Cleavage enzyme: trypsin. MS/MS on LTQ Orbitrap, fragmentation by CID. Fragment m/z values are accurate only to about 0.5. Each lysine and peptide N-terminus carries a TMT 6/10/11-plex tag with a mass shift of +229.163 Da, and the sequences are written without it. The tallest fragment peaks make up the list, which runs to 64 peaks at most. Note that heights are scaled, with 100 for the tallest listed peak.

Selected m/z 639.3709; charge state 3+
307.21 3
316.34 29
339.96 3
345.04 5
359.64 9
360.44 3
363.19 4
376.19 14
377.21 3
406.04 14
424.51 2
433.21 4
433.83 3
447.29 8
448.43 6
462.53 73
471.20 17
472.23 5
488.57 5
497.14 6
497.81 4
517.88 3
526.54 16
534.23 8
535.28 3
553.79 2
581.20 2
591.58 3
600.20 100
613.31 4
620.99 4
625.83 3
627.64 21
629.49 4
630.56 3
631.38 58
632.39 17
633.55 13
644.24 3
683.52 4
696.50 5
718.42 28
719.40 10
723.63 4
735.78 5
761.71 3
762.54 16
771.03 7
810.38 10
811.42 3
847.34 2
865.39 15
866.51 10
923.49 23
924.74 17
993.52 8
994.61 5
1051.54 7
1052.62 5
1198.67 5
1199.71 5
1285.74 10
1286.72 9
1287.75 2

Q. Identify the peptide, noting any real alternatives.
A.
#1 QLPQNIQFSPSAK (0.99)

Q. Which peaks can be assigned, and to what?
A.
y1+ +K	376.19
y2+ +A	447.29
y3+ +S	534.23
y4+ +P	631.38
y4++	316.34
y5+ +S	718.42
y5++	359.64
y6+ +F	865.39
y6++	433.21
y7+ +Q	993.52
y7++	497.14
y8++ +I	553.79
b2+ +QL	471.20
b4+ +PQ	696.50
b5+ +N	810.38
b6+ +I	923.49
b6++	462.53
b7+ +Q	1051.54
b7++	526.54
b8+ +F	1198.67
b8++	600.20
b9+ +S	1285.74
y4-H2O+	613.31
y1+ M+1	377.21
b2+ M+1	472.23
y3+ M+1	535.28
y4+ M+1	632.39
y5+ M+1	719.40
b5+ M+1	811.42
y6+ M+1	866.51
y7+ M+1	994.61
b7+ M+1	1052.62
b9+ M+1	1286.72

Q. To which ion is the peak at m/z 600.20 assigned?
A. m/z 600.20 is identified as b8++, representing the first 8 residues (QLPQNIQF), charge 2+.

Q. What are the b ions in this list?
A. b2, b4, b5, b6, b7, b8 and b9.

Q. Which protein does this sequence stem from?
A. NEDD8-activating enzyme E1 catalytic subunit (UBA3, Q8TBC4), residues 369 to 381.

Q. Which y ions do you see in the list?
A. y1, y2, y3, y4, y5, y6, y7 and y8.